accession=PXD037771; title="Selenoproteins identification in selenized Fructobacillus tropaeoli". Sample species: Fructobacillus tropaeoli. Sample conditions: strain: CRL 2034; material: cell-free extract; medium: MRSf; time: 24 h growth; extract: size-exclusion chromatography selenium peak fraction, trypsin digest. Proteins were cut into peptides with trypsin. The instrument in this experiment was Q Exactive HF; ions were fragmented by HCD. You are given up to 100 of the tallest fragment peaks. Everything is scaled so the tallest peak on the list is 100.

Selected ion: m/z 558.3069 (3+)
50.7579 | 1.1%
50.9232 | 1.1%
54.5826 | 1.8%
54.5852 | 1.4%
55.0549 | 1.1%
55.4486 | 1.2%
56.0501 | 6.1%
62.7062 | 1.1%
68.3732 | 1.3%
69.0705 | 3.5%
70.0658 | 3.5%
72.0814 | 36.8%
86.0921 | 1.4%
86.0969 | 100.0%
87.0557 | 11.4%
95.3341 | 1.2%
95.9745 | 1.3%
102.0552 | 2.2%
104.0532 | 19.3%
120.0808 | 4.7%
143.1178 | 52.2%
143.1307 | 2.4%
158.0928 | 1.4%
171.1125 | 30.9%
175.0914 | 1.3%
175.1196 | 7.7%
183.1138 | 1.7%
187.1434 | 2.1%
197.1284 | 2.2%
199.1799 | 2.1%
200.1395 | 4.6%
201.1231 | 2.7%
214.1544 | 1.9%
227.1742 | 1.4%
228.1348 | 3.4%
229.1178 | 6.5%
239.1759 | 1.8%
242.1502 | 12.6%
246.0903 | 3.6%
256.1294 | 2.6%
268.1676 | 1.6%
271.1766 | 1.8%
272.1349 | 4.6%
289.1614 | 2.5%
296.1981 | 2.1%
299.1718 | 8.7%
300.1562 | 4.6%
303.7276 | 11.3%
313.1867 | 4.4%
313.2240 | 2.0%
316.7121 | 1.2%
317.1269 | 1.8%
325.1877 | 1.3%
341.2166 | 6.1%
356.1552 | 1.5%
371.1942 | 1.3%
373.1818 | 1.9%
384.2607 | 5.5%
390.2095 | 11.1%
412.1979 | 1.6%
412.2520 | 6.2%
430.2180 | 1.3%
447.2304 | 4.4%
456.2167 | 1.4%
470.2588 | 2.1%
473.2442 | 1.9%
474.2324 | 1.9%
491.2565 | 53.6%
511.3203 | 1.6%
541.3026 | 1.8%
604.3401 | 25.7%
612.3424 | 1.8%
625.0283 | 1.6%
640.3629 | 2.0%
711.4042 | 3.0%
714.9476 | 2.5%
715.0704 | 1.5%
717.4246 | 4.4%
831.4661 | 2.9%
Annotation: 175.1196 is y1, 289.1614 is y2, 390.2095 is y3, 491.2565 is y4, 604.3401 is y5, 717.4246 is y6, 831.4661 is y7, 171.1125 is b2, 242.1502 is b3, 299.1718 is b4, 412.2520 is b5, 511.3203 is b6, 640.3629 is b7, 711.4042 is b8, 158.0928 is y1-NH3, 272.1349 is y2-NH3, 373.1818 is y3-NH3, 473.2442 is y4-H2O, 474.2324 is y4-NH3, 143.1178 is a2, 214.1544 is a3, 271.1766 is a4, 384.2607 is a5, 199.1799 is int LI-CO, 200.1395 is int NL-CO, 201.1231 is int VE-CO, 227.1742 is int LI, 228.1348 is int NL, 229.1178 is int VE, 246.0903 is int MN, 300.1562 is int VEA, 317.1269 is int AMN, 341.2166 is int NLI, 72.0814 is imm V, 86.0969 is imm L/I, 87.0557 is imm N, 102.0552 is imm E, 104.0532 is imm M
Candidate: AVAGIVEAMNLITTNR
Est. probability: 0.99
Lower-ranked matches: none in contention
Chemical formula: C71H125N21O23S; Theoretical neutral mass: 1671.8978 Da; Precursor error: +0.6 ppm; Share of listed intensity explained: 83%; Bonds covered: 14 of 15; Organism: Fructobacillus tropaeoli; Precursor neutral mass: 1671.899 Da